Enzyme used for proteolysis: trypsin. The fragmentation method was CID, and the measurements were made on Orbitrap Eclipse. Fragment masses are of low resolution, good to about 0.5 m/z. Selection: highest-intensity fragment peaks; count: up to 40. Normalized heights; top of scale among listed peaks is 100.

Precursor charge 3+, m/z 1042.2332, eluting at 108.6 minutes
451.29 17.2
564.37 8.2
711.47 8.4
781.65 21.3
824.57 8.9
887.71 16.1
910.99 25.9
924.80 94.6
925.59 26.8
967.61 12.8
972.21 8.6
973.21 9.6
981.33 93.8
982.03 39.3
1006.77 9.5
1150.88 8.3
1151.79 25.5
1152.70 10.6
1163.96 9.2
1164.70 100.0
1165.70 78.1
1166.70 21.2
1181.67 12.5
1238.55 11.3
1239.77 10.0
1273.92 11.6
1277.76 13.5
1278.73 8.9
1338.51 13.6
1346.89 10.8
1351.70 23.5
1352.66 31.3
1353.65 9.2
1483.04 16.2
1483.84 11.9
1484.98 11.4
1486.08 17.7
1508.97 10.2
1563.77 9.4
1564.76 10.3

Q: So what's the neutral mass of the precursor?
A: 3123.678 Da, where the mass equals 3 times (m/z − 1.00728).

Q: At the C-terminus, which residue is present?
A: Lysine, written K.

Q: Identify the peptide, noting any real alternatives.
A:
1. (+304.21)-EFNLQNMGLPDFHIPENLFLK(+304.21) - 99%

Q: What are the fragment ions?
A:
mz,ion
451.29,y(1)+
564.37,y(2)+
711.47,y(3)+
781.65,y(10)++
824.57,y(4)+
887.71,y(12)++
924.80,b(13)++
981.33,b(14)++
1150.88,b(17)++ or y(17)-NH3++
1164.70,y(7)+
1165.70,y(7)+ M+1
1181.67,b(7)+
1238.55,b(8)+
1277.76,y(8)+
1278.73,y(8)+ M+1
1351.70,b(9)+
1563.77,b(11)+
1564.76,b(11)+ M+1